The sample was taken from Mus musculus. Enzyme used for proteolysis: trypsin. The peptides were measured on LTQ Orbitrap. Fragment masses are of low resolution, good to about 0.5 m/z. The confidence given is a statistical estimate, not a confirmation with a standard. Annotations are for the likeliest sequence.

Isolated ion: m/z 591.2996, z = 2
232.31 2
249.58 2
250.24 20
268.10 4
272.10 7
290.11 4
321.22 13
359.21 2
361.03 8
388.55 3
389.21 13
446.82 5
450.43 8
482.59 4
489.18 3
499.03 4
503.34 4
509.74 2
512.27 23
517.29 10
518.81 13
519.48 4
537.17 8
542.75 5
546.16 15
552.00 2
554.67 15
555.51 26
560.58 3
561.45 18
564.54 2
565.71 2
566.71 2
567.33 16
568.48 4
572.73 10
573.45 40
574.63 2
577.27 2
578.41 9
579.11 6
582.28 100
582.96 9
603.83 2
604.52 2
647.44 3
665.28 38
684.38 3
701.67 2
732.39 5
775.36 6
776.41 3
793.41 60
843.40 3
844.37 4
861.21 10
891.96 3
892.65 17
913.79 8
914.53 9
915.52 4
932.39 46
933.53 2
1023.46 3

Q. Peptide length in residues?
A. The peptide has 11 residues.

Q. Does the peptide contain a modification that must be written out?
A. Yes, the following: a heavy SILAC label on K11.

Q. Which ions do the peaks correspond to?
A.
250.24 y2 +PK(+6)
321.22 y3 +A
450.43 y4 +E
578.41 y5 +Q
665.28 y6 +S
793.41 y7 +Q
892.65 y8 +V
446.82 y8²⁺
1023.46 y9 +M
512.27 y9²⁺
290.11 b3 +ASM
389.21 b4 +V
517.29 b5 +Q
732.39 b7 +SQ
932.39 b9 +EA
647.44 y6-H2O
775.36 y7-H2O
272.10 b3-H2O
843.40 b8-H2O
844.37 b8-NH3
582.28 precursor-H2O²⁺
933.53 b9 M+1

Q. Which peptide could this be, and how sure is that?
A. ASMVQSQEAPK(+6)
Chance of being right: 99%

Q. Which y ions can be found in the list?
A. y2, y3, y4, y5, y6, y7, y8 and y9.

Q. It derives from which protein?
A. Ribosome-binding protein 1 (Rrbp1, Q99PL5), residues 813 to 823.

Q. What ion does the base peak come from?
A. The peak at m/z 582.28 is the ion precursor-H2O²⁺, which here means the whole peptide after loss of water.

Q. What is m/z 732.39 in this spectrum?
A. m/z 732.39 is assigned as b7, that is, the first 7 residues (ASMVQSQ), charge 1+.